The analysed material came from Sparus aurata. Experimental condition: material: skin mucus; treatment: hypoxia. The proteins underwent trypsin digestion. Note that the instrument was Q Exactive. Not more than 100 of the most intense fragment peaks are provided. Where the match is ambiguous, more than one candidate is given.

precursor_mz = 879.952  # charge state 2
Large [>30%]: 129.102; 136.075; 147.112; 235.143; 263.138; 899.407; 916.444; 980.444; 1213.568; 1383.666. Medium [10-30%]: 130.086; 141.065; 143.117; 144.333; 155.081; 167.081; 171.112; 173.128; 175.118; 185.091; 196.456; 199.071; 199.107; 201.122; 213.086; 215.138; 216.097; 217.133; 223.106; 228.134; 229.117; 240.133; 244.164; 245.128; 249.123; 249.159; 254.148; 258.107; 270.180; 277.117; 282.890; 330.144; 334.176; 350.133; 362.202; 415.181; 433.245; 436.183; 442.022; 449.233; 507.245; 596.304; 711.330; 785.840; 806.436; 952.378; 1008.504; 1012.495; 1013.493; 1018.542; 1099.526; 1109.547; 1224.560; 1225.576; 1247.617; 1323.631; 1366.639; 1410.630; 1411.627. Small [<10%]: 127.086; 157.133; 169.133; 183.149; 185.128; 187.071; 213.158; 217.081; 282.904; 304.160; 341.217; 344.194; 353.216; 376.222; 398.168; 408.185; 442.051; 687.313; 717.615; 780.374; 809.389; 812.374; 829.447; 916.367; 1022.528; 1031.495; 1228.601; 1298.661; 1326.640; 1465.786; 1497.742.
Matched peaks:
immonium Y: 136.075
b2: 263.138
y1-H2O: 129.102
a2: 235.143
y11: 1213.568
y8: 899.407
y1: 147.112
y13: 1383.666
b2-H2O: 245.128
y10: 1099.526
y5: 596.304
b4: 433.245
y4: 449.233
y6: 711.330
y3: 362.202
y1-NH3: 130.086
internal YIG: 334.176
y13-NH3: 1366.639
internal DFS: 350.133
y9: 1012.495
y12: 1326.640
y7: 812.374
b3: 376.222
y3-H2O: 344.194
Match: VYIGINSLSTDFSSQK, probability 99%
Matched intensity: 42% | Cleavages seen: 13 of 15 | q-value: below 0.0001 | Protein match: Grainyhead like transcription factor 3 (GRHL3, A0A671V9E5) | Taxon: Sparus aurata | Neutral mass: 1757.889 Da | Residues the ladder does not order: V1-Y2, S14-Q15